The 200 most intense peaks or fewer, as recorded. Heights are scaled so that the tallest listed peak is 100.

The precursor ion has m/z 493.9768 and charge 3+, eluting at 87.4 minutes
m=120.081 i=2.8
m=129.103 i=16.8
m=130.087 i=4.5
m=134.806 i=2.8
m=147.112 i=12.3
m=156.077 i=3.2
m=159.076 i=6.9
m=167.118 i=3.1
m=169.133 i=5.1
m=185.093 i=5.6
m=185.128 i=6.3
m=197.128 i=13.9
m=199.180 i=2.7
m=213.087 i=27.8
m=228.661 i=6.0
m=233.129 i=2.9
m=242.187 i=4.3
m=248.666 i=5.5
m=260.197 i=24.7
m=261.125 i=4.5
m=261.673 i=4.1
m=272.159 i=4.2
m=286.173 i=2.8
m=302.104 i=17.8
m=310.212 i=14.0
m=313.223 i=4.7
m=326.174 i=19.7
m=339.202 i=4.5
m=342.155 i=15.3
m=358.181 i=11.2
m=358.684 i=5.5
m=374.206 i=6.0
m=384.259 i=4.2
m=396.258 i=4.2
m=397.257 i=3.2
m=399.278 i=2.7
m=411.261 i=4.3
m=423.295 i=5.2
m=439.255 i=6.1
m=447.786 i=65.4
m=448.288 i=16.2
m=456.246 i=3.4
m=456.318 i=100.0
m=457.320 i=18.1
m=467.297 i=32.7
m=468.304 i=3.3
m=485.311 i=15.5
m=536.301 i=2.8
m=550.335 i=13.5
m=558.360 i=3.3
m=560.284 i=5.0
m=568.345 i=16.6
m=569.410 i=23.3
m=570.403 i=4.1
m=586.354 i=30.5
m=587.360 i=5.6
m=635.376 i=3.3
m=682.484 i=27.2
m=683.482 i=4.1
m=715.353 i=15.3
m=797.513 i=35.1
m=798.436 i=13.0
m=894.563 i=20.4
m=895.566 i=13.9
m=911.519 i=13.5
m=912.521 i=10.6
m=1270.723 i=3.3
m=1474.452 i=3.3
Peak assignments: y1 +K = 147.112, y2 +L = 260.197, y4 +PV = 456.318, y4^2 = 228.661, y6 +LL = 682.484, y7 +D = 797.513, y8 +P = 894.563, y8^2 = 447.786, b3 +KAL = 313.223, b4 +A = 384.259, b5 +T = 485.311, b6 +T = 586.354, b8 +PD = 798.436, b9 +L = 911.519, y1-18 = 129.103, y1-17 = 130.087, y2-18 = 242.187, b5-18 = 467.297, b6-18 = 568.345, a6 = 558.360, int PV-28 = 169.133, int PD-28 = 185.093, int AL = 185.128, int PV = 197.128, int PD = 213.087, int LAT = 286.173, int LPV = 310.212, int LLPV = 423.295, int PDLL = 439.255, int PDLLPV = 635.376, y8^2 iso1 = 448.288, y4 iso1 = 457.320, b5-18 iso1 = 468.304, b6 iso1 = 587.360, y6 iso1 = 683.482, y8 iso1 = 895.566, b9 iso1 = 912.521
Peptide call: KALATTPDLLPVLK
Certainty: 0.99
Next best: none close
Chemical formula: C69H122N16O19
Monoisotopic mass: 1478.9072 Da
Share of listed intensity explained: 74%
Backbone bonds with an ion: 10 of 13
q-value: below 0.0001
From protein: DhaL domain-containing protein (BSQ49_07610, A0A3S6QSD2)
Position in protein: 167-180
Organism: Liquorilactobacillus hordei
Measured neutral mass: 1478.909 Da

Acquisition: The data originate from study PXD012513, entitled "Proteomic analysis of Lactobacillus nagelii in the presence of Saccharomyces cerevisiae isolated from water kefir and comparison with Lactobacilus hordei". Experimental condition: organism: Liquorilactobacillus hordei; strain: TMW 1.1822; material: whole culture cells; treatment: none (single culture); time: 10 hour; medium: water kefir medium. The sample was digested using trypsin. Mass spectrometer: Q Exactive HF. Fragmentation method: HCD.